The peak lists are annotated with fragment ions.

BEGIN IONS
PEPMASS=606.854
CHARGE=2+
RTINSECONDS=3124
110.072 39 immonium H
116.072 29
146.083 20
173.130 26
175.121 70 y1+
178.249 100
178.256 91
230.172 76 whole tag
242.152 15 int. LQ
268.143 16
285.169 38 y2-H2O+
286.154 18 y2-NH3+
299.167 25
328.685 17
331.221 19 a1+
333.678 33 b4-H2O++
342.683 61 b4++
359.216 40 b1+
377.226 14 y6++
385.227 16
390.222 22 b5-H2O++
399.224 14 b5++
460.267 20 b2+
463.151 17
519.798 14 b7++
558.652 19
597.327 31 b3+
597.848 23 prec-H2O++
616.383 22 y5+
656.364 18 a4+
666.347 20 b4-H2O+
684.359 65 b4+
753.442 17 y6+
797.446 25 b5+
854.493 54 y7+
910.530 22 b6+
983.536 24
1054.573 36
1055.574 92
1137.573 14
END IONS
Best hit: (tmt)-ETHSILQR
How sure: 99%
Lower-ranked matches: -
Modified residues: a TMT 6/10/11-plex tag on the N-terminus; Share of listed intensity explained: 59%; Protein's organism: Desulfitobacterium hafniense

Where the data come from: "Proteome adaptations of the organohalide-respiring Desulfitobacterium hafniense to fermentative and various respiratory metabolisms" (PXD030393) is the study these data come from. Sample organism: Desulfitobacterium hafniense DCB-2. Recorded for this sample: strain: DCB-2; material: cells; extract: OFF-Gel peptide fraction; fraction: 10. The digestion used trypsin. The spectra come from Orbitrap Fusion Lumos, and fragmentation was by HCD.